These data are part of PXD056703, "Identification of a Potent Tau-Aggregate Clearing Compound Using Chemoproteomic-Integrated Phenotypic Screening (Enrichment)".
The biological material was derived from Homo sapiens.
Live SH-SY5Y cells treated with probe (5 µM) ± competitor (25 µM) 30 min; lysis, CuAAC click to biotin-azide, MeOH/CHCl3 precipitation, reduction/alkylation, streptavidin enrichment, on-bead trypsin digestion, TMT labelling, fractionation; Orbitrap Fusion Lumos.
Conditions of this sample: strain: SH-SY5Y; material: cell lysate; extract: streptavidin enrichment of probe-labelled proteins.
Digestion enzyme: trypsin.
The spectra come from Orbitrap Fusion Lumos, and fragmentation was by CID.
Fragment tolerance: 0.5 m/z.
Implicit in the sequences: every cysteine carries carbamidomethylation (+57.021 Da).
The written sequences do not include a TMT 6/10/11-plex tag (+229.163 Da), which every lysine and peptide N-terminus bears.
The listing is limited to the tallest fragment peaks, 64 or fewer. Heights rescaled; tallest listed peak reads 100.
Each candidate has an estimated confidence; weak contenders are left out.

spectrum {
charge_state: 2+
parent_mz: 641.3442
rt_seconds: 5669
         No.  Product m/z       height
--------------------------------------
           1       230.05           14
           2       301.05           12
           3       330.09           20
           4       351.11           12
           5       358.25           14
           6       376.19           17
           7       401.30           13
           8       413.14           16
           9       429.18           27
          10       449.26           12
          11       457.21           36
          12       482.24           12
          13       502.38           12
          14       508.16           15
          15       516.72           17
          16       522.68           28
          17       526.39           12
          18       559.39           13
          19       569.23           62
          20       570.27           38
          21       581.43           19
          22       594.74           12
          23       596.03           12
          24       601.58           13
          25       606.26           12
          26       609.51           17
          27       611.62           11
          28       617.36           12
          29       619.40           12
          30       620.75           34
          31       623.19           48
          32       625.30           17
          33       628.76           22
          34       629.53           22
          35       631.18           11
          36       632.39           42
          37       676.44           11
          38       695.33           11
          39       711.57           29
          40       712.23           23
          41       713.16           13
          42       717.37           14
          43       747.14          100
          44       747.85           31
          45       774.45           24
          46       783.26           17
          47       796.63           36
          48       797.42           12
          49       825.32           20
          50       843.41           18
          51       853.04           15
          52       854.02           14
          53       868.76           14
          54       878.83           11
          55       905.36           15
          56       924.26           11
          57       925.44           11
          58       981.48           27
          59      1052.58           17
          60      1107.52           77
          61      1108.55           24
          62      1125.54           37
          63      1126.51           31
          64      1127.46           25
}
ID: AGVLFGMSDR
Chance of being right: 99%
Modified residues: only the fixed ones
Formula: C53[13C]4H93N14[15N]O16S
Calculated mass: 1280.6750 Da
Protein match: Dopamine beta-hydroxylase (DBH, P09172)
Location: 83-92
Stretches of unproven order: S8-D9
Fragment assignments: b9 = 1107.52 | precursor-H2O²⁺ = 632.39 | b3 = 457.21 | a3 = 429.18 | y9 = 981.48 | b6 = 774.45 | b9 iso1 = 1108.55 | y6 = 712.23 | y7 = 825.32 | a2 = 330.09 | y7²⁺ = 413.14 | b7 = 905.36 | y4 = 508.16 | b5 = 717.37 | b2 = 358.25 | y6 iso1 = 713.16 | b1 = 301.05 | y8 = 924.26